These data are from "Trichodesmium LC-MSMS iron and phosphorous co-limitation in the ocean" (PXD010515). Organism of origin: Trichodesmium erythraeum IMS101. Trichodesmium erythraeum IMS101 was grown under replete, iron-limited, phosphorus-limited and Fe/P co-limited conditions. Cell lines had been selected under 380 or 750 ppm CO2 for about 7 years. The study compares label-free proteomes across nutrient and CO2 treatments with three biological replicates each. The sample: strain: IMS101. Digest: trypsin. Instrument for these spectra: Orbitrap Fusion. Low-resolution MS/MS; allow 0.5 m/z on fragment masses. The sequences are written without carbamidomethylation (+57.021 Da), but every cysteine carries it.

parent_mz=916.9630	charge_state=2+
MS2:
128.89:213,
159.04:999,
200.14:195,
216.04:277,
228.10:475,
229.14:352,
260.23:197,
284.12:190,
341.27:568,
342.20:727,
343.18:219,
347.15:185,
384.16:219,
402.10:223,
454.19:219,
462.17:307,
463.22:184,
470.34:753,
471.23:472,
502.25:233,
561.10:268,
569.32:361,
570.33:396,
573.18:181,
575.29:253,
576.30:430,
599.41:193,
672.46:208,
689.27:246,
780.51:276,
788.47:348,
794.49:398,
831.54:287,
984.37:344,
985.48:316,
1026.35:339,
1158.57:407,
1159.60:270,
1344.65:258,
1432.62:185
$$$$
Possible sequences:
1. NTWSWTQDSEKPILK (strong)
Monoisotopic mass: 1831.9105 Da
Precursor error: +0.5 ppm
Protein: Uncharacterized protein (Tery_1943, Q113X7)
Position in protein: 216-230
Stretches of unproven order: N1-T2, T6-K11, P12-I13, L14-K15
Annotation:
mz,ion
128.89,y1-H2O
159.04,immonium W
216.04,b2
260.23,y2
384.16,b3-H2O
402.10,b3
470.34,y4
1158.57,y10
1159.60,y10 isotope
1344.65,y11
1432.62,a12